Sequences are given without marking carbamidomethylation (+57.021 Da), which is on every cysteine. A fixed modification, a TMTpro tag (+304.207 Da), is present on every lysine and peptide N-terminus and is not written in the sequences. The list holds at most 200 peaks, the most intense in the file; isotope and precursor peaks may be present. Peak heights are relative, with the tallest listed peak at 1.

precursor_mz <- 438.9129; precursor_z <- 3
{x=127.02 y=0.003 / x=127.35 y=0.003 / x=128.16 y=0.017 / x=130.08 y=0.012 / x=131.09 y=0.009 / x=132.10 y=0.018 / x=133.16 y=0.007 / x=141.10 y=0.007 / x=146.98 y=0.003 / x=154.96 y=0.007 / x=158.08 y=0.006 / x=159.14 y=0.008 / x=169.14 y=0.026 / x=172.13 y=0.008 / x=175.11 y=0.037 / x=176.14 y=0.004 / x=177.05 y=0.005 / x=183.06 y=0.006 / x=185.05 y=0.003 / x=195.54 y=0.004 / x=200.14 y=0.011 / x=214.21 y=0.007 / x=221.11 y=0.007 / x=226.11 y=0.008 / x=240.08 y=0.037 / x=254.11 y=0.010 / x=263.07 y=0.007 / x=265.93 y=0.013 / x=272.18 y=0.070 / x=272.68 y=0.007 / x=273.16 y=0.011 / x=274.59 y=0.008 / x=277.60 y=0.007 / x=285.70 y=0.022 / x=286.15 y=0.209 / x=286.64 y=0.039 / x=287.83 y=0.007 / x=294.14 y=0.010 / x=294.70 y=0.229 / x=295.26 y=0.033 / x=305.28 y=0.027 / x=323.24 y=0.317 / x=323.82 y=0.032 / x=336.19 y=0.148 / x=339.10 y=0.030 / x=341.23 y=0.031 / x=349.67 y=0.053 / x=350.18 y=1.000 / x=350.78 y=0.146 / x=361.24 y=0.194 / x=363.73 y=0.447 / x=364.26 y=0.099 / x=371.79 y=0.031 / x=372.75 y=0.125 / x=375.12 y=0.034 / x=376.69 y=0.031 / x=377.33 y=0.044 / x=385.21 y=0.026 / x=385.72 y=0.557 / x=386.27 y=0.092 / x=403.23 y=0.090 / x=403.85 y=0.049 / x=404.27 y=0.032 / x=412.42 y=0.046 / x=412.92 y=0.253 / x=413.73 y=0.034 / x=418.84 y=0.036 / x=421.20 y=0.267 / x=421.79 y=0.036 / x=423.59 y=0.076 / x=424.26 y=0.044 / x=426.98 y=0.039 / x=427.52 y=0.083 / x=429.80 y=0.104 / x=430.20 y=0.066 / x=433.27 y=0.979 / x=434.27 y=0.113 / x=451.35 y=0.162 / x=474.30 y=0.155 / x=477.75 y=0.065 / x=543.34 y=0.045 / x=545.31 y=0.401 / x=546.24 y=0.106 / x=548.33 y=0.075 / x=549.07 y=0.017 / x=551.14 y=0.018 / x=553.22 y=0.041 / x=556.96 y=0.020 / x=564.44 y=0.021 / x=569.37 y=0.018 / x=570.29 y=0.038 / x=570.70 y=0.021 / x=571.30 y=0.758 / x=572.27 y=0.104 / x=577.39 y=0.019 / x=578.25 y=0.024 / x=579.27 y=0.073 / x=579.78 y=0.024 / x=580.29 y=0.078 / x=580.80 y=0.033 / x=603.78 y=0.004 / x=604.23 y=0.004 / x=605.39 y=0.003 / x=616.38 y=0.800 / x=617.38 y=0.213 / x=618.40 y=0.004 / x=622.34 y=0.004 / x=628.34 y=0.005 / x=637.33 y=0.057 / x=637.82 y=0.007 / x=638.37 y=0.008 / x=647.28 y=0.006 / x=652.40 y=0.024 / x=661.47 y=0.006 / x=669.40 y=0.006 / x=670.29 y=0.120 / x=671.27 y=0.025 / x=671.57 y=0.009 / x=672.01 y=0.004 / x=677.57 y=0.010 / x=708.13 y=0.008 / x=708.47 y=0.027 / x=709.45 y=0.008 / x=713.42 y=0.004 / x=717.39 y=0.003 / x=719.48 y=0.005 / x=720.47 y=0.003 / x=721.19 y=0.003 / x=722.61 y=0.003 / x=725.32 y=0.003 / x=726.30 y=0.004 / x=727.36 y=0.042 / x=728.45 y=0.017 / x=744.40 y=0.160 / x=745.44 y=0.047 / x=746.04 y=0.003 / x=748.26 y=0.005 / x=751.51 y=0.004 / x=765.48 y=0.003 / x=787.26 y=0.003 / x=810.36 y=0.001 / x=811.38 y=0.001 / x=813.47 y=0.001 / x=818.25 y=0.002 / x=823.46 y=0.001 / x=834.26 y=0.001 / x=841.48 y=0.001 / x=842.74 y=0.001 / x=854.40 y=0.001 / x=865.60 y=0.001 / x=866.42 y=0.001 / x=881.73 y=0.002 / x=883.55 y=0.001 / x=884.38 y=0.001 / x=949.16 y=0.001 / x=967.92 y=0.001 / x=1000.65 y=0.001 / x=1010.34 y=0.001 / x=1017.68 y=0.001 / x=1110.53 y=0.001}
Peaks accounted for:
- 175.11: y1
- 361.24: y2
- 474.30: y3
- 545.31: y4
- 616.38: y5
- 744.40: y6
- 372.75: y6++
- 294.70: y7+++
- 571.30: b2
- 286.15: b2++
- 350.18: b3++
- 385.72: b4++
- 421.20: b5++
- 477.75: b6++
- 727.36: y6-NH3
- 543.34: a2
- 433.27: precursor-H2O+++
- 546.24: y4 isotope
- 572.27: b2 isotope
- 617.38: y5 isotope
- 728.45: y6-NH3 isotope
- 745.44: y6 isotope
Possible identities: {"EHQAALWR": "confident, 99%"}
Molecular formula: C53[13C]7H92N16[15N]2O15 | Calculated mass: 1313.7165 Da | Precursor error: +0.3 ppm | Explained intensity: 60% | Bonds covered: 7 of 7 | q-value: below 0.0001 | Measured neutral mass: 1313.717 Da | Order not shown by the fragments: none

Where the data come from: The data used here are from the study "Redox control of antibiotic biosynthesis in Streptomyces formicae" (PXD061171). Material from Streptomyces formicae was analysed. Experimental condition: material: whole-cell biomass; medium: SFM agar; time: 5 days growth. Protease: trypsin. Spectra from Orbitrap Eclipse, fragmentation method CID. Fragment masses are of low resolution, good to about 0.5 m/z.